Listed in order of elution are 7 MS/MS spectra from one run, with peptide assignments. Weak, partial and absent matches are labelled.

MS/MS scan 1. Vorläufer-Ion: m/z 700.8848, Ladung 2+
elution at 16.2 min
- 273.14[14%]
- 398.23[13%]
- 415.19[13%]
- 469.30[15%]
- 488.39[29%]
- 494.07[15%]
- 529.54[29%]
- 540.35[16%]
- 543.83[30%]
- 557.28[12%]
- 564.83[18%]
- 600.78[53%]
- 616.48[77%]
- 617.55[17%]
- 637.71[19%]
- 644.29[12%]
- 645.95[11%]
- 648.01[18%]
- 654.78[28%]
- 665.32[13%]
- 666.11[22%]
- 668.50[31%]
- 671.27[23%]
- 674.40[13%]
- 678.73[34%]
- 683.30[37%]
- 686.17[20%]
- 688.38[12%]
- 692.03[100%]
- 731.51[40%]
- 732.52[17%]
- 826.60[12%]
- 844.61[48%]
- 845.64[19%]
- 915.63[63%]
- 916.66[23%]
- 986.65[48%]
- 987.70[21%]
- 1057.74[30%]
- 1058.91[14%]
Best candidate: SNAAAAALDKK[Carbamidomethyl]QR
How sure: 60%
Other contenders: SNAAAAALDK[Carbamidomethyl]KQR [10%]
Positional isomers that this scan does not fully resolve.
What each peak is, assuming the first: 273.14: b3; 398.23: b5-17; 415.19: b5; 469.30: b6-17; 488.39: y3; 494.07: y8^2; 529.54: y9^2; 540.35: b7-17; 557.28: b7; 564.83: y10^2; 600.78: y11^2; 616.48: y4; 617.55: y4 13C; 692.03: parent-18^2; 731.51: y5; 732.52: y5 13C; 826.60: y6-18; 844.61: y6; 845.64: y6 13C; 915.63: y7; 916.66: y7 13C; 986.65: y8; 987.70: y8 13C; 1057.74: y9; 1058.91: y9 13C

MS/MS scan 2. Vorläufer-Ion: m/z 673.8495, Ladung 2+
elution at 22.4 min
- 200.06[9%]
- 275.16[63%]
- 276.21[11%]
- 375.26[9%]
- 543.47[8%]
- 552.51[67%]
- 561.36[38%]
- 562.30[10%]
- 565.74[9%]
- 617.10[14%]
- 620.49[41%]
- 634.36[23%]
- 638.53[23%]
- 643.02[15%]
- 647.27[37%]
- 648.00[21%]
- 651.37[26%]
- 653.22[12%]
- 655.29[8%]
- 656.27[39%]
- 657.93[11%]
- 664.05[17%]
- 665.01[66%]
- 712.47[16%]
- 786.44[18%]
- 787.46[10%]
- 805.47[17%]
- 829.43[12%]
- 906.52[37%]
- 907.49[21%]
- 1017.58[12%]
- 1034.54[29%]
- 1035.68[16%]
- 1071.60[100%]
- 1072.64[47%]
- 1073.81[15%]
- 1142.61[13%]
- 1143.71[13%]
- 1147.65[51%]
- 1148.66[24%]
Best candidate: AKLQTEN[Deamidated]GELSR
How sure: 99%
What each peak is: 200.06: b2; 375.26: y3; 543.47: b10^2 or y5-18; 561.36: y5; 562.30: y5 13C; 638.53: y11^2; 665.01: parent-18^2; 786.44: b7; 805.47: y7; 906.52: y8; 907.49: y8 13C; 1017.58: y9-17; 1034.54: y9; 1035.68: y9 13C; 1147.65: y10; 1148.66: y10 13C

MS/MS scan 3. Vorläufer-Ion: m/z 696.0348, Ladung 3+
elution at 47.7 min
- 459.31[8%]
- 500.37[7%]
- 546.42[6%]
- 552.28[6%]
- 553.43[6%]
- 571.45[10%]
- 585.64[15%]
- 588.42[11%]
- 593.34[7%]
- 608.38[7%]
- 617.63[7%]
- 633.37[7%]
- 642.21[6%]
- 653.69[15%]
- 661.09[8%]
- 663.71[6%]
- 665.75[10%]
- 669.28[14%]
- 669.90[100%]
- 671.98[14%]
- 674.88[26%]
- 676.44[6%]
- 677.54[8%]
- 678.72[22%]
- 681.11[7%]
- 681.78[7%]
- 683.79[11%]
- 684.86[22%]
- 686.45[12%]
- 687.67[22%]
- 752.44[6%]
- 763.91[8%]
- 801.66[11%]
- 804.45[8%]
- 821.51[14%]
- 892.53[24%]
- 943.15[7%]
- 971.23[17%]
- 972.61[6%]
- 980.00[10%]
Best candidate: KGAEK[Carbamidomethyl]LLGSLDIDHNQYK
How sure: 15%
Other contenders: [Carbamidomethyl]-KGAEKLLGSLDIDHNQYK [10%]; K[Carbamidomethyl]GAEKLLGSLDIDHNQYK [10%]
Positional isomers that this scan does not fully resolve.
What each peak is, assuming the first: 459.31: y7^2; 552.28: y4; 571.45: b5; 585.64: b11^2; 642.21: b12^2; 653.69: y17^3; 804.45: y6; 980.00: y17^2

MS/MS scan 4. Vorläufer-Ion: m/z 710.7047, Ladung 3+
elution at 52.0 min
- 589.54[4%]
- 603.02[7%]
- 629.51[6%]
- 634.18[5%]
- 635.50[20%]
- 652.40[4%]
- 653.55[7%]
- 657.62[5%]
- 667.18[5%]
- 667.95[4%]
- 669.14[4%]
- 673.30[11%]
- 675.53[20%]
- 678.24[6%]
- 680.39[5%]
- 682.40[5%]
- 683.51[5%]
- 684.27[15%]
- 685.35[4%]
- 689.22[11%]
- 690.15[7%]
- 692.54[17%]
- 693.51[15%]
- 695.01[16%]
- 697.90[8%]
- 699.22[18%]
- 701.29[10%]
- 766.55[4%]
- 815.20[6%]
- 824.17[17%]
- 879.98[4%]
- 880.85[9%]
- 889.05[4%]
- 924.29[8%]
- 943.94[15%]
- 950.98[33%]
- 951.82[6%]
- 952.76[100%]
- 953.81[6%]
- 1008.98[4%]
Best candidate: LLGSIDIDHTQYK[Carbamidomethyl]FGHTK
How sure: 25%
Other contenders: LLGSIDIDH[Carbamidomethyl]TQYKFGHTK [5%]; LLGSIDIDHTQYKFGH[Carbamidomethyl]TK [5%]
Positional isomers that this scan does not fully resolve.
What each peak is, assuming the first: 635.50: y16^3; 652.40: y10^2; 673.30: y17^3; 766.55: y12^2; 824.17: y13^2; 880.85: y14^2; 952.76: y16^2; 1008.98: y17^2

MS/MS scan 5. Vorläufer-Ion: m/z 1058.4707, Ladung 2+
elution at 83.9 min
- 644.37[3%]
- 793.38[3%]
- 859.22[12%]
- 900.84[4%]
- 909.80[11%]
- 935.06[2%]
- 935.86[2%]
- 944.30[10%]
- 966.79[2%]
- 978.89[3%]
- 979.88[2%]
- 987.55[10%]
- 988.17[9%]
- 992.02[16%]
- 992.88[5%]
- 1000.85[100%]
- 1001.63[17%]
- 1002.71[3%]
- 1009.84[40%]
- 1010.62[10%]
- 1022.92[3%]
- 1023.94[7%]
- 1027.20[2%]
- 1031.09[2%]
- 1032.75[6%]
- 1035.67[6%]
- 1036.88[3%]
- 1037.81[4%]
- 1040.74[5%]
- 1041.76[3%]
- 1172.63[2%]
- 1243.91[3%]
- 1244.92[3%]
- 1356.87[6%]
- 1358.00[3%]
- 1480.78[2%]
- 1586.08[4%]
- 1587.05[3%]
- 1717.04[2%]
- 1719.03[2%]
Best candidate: YKAISDELDHALNDMTS[Phospho]I
How sure: 45%
Other contenders: YKAISDELDHALNDMT[Phospho]SI [45%]
Positional isomers that this scan does not fully resolve.
What each peak is, assuming the first: 859.22: b15^2; 909.80: b16^2; 944.30: b17-98^2 or y8; 1009.84: parent-98^2; 1035.67: b9; 1172.63: b10; 1243.91: b11; 1244.92: b11 13C; 1356.87: b12; 1358.00: b12 13C; 1586.08: b14; 1587.05: b14 13C; 1717.04: b15

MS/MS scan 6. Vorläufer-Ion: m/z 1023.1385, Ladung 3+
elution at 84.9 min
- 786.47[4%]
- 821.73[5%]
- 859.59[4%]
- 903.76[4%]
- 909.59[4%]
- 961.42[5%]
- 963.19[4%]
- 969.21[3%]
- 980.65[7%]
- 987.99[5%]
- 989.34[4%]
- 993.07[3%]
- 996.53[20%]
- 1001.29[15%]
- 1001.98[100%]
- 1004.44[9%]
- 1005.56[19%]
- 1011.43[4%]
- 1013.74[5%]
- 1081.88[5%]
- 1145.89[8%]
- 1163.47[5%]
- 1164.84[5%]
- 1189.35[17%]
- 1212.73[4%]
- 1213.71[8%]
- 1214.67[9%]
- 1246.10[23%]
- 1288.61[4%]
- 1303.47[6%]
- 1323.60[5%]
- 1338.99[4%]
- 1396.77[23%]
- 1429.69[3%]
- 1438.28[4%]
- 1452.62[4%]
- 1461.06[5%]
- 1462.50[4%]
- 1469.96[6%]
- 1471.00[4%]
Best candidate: KM[Oxidation]DADLSQLQ[Deamidated]TEVEEAVQEC[Carbamidomethyl]RNAEEK
How sure: 30%
Other contenders: KM[Oxidation]DADLSQLQTEVEEAVQEC[Carbamidomethyl]RN[Deamidated]AEEK [30%]; KM[Oxidation]DADLSQ[Deamidated]LQTEVEEAVQEC[Carbamidomethyl]RNAEEK [15%]; KM[Oxidation]DADLSQLQTEVEEAVQ[Deamidated]EC[Carbamidomethyl]RNAEEK [10%]
Positional isomers that this scan does not fully resolve.
What each peak is, assuming the first: 1145.89: y19^2; 1163.47: y9; 1189.35: y20^2; 1246.10: y21^2; 1396.77: y24^2 or b24^2

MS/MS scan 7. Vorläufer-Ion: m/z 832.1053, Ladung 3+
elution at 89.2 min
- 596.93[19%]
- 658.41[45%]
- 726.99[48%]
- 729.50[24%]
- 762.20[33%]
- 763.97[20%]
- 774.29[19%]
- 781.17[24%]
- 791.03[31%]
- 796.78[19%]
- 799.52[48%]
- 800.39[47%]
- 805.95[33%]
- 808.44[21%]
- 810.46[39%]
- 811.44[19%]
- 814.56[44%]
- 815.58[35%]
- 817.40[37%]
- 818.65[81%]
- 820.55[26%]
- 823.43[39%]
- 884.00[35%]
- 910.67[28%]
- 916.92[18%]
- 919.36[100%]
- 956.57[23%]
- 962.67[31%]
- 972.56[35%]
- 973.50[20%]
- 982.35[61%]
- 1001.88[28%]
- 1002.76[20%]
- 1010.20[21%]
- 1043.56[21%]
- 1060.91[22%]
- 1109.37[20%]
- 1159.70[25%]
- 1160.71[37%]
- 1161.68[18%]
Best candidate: SSLKLLSNLFANYAGADAPADK[Carbamyl]GK
How sure: 35%
What each peak is: 658.41: y6; 729.50: y7 or b7; 762.20: b14^2; 774.29: y22^3; 919.36: b18^2; 956.57: b9; 972.56: y10; 973.50: y10 13C; 1043.56: y11; 1060.91: b21^2; 1160.71: y22^2

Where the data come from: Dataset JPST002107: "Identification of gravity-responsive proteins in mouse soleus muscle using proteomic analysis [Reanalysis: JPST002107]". Derived from Mus musculus. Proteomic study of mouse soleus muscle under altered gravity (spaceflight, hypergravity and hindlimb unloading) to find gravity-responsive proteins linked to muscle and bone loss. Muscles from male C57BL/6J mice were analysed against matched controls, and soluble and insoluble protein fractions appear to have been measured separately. Peptides were generated by digestion with trypsin. The fragmentation method was CID, and the measurements were made on LTQ Orbitrap Elite. Low-resolution MS/MS; allow 0.5 m/z on fragment masses.